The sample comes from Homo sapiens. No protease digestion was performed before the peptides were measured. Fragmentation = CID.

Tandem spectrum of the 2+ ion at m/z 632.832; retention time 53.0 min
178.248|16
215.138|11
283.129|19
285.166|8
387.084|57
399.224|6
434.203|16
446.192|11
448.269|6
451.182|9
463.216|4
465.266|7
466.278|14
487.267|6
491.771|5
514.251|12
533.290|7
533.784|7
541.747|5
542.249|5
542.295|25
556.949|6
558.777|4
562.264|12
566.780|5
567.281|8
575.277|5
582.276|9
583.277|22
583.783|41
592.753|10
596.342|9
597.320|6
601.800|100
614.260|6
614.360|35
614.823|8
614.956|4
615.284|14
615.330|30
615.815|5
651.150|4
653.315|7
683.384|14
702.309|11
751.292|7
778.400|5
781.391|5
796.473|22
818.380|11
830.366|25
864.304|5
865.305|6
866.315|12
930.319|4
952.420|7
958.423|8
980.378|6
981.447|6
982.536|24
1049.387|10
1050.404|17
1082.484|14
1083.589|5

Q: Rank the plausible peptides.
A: {"KPFNPVLGETY": "99%"}

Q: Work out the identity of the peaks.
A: {"283.129": "y2", "451.182": "y4-H2O", "487.267": "b4", "491.771": "b9++", "533.290": "b10-H2O++", "533.784": "b10-NH3++", "542.295": "b10++", "582.276": "y5", "683.384": "b6", "778.400": "y7", "796.473": "b7", "982.536": "b9", "1083.589": "b10"}
Further peaks fit a co-eluting peptide: SAFGAQAGQYTY (2+, m/z 632.29): b5 434.203, y3 446.192, b6 562.264, y6 702.309, b9 818.380, y7 830.366, y9 958.423, b10 981.447, b11 1082.484